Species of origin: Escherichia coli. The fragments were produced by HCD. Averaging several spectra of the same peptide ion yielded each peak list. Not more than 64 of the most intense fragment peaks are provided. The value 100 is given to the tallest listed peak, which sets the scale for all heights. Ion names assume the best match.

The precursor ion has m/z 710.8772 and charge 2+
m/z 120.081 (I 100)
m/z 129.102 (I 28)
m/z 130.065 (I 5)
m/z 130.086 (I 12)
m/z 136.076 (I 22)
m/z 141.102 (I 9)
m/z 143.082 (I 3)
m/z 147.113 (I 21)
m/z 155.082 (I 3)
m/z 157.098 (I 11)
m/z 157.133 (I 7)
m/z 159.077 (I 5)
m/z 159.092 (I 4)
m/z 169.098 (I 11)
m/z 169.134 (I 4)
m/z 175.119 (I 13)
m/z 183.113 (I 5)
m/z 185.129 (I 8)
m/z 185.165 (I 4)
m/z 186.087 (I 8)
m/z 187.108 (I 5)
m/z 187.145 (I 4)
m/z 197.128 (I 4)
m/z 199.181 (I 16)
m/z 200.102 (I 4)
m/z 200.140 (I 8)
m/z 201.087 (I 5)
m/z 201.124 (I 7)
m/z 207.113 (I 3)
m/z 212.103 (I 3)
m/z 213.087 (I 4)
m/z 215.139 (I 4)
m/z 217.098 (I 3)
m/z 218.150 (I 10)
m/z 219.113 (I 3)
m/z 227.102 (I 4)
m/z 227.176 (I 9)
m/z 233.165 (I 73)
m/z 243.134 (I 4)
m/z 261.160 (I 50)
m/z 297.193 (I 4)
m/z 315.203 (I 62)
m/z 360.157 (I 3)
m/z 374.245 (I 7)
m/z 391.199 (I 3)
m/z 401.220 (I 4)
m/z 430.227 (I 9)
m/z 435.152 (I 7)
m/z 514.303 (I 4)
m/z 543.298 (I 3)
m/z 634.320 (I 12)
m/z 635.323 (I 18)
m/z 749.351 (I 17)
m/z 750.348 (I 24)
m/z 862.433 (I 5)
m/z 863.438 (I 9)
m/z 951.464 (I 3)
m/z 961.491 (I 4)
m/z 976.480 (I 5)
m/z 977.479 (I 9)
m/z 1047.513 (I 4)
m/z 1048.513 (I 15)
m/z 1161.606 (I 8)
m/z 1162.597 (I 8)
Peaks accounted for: 120.081 -> imm F, 233.165 -> a2, 315.203 -> y3, 261.160 -> b2, 129.102 -> y1-H2O, 147.113 -> y1, 749.351 -> y7, 199.181 -> internal LL-CO, 130.086 -> y1-NH3, 169.098 -> internal PA, 218.150 -> y2, 227.176 -> internal LL, 141.102 -> internal PA-CO, 430.227 -> y4, 186.087 -> internal AN, 200.140 -> y2-H2O, 185.129 -> internal LA, 157.133 -> internal LA-CO, 374.245 -> b3, 201.124 -> y2-NH3, 435.152 -> internal NGF(deam)D, 976.480 -> y9, 862.433 -> y8, 297.193 -> y3-H2O, 213.087 -> internal DP, 1047.513 -> y10
Putative peptide: FLLANLNGF(deam)DPAK
Confidence: firm, 99%
Also possible: -
Intensity explained: 66% | Species: Escherichia coli | Residues whose order the peaks leave open: F1-L2, N7-F9